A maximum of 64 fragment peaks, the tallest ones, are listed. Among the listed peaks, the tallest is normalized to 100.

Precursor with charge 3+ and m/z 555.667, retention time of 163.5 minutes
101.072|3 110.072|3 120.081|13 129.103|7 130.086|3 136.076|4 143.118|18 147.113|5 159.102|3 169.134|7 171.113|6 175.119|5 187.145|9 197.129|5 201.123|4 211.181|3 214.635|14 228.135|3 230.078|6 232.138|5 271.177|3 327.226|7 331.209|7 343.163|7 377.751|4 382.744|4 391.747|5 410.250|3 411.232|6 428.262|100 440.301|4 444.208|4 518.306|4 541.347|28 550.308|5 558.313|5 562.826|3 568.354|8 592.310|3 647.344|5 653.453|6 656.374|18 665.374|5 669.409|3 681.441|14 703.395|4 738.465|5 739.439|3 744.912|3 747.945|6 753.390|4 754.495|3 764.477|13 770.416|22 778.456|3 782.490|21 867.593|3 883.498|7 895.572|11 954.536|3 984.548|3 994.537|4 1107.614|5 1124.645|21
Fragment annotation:
y1 +R	175.119
y2 +G	232.138
y3 +V	331.209
y4 +P	428.262
y4(2+)	214.635
y5 +L	541.347
y5(2+)	271.177
y6 +D	656.374
y7 +N	770.416
y8 +L	883.498
y9 +T	984.548
y13(2+)	747.945
b2 +GI	171.113
b4 +LR	440.301
b5 +Q	568.354
b6 +I	681.441
b7 +T	782.490
b7(2+)	391.747
b8 +L	895.572
b10 +ND	1124.645
b10(2+)	562.826
y4-18	410.250
y4-17	411.232
y7-17	753.390
b7-18	764.477
b7-18(2+)	382.744
b10-17	1107.614
a2	143.118
a7	754.495
int(PV-28)	169.134
int(PV)	197.129
int(LN)	228.135
int(ND)	230.078
int(LND)	343.163
int(TLND)	444.208
Q immonium	101.072
Top candidate: GILRQITLNDLPVGR
Certainty: firm
Other contenders: n/a
PTMs: none
Elemental formula: C73H129N23O21
Calculated monoisotopic mass: 1663.9733 Da
From protein: Peroxiredoxin-4 (PRDX4, Q13162)
Location: 209-223
Organism: Homo sapiens
Observed mass: 1663.979 Da

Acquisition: Sample source (organism): Homo sapiens. Sample conditions: method: Q Exactive, LC-MS/MS. The digestion used trypsin. How were the ions fragmented? By HCD.